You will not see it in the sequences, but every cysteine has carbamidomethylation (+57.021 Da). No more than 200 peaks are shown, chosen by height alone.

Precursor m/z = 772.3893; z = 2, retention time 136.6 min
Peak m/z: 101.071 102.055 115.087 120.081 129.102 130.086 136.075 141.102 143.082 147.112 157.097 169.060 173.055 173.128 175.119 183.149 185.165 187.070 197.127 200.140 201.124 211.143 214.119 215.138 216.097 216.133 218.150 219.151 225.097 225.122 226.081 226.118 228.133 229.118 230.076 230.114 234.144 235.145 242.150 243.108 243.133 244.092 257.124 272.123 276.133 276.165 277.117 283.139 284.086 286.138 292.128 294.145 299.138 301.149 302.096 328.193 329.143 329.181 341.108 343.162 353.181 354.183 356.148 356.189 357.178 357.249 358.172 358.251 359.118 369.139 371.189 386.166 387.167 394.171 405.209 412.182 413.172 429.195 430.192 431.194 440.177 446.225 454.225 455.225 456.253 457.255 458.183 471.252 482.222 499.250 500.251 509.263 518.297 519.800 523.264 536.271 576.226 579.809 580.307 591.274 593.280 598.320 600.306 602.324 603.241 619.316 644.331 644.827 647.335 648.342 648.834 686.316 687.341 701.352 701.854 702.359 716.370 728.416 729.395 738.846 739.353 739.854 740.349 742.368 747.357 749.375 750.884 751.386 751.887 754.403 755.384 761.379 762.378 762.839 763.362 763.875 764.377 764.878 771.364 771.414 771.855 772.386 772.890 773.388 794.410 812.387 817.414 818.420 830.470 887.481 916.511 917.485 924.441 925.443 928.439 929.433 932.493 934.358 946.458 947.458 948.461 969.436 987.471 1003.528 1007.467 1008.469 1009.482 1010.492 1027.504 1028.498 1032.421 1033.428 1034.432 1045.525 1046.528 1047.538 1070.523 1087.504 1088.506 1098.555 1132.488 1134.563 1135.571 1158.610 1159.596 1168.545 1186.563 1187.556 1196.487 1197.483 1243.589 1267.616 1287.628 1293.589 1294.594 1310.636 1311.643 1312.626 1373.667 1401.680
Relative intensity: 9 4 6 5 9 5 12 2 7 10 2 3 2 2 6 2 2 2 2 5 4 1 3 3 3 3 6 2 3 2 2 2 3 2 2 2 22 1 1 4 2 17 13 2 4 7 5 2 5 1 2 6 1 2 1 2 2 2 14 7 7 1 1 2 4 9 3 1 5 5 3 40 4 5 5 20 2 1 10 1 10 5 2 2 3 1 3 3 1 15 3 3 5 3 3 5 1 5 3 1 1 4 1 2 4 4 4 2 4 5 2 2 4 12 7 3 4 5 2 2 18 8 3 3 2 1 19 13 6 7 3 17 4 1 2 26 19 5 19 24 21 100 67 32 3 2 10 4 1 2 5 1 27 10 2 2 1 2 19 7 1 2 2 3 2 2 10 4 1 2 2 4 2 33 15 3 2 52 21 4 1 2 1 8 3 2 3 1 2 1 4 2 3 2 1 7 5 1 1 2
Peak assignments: immonium E = 102.055, a1 = 115.087, y1-18 = 129.102, y1-17 = 130.086, b1 = 143.082, y1 = 147.112, internal VE-28 = 201.124, internal EI-28 = 215.138, internal TN = 216.097, y2-18 = 216.133, internal EI-18 = 225.122, internal NE-18 = 226.081, internal VE = 229.118, y2 = 234.144, y2 13C = 235.145, internal EI = 243.133, internal NE = 244.092, b2 = 257.124, internal NEI = 357.178, a3 = 358.172, b3-17 = 369.139, b3 = 386.166, b3 13C = 387.167, y4-17 = 429.195, y4 = 446.225, a4 = 471.252, b4-17 = 482.222, b4 = 499.250, b4 13C = 500.251, y9^2 = 523.264, y10^2 = 579.809, y10^2 13C = 580.307, b5 = 598.320, y5 = 602.324, y11^2 = 644.331, y11^2 13C = 644.827, y12^2 = 701.352, y12^2 13C = 701.854, y12^2 13C2 = 702.359, y6 = 716.370, p-17^2 = 763.875, p-17^2 13C = 764.377, p-17^2 13C2 = 764.878, p^2 = 772.386, p^2 13C = 772.890, p^2 13C2 = 773.388, y7 = 817.414, y7 13C = 818.420, b8-18 = 924.441, b8-18 13C = 925.443, y8-18 = 928.439, y8 = 946.458, y8 13C = 947.458, y8 13C2 = 948.461, y9-17 = 1028.498, y9 = 1045.525, y9 13C = 1046.528, y9 13C2 = 1047.538, b9 = 1098.555, y10 = 1158.610, b11 = 1310.636, b11 13C = 1311.643
Call: [+43.0058]-VNEIVETNRPDSK
Conf.: confident
Mods: carbamylation on the N-terminus
Mass error: +0.2 ppm
Intensity explained: 51%
Source protein: 26S proteasome non-ATPase regulatory subunit 6 (PSMD6, Q15008)
Residues: 350-362

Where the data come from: This sample is of Homo sapiens origin. Recorded for this sample: material: primary fallopian tube epithelial cells. Digest: trypsin. The peptide ions were fragmented by HCD.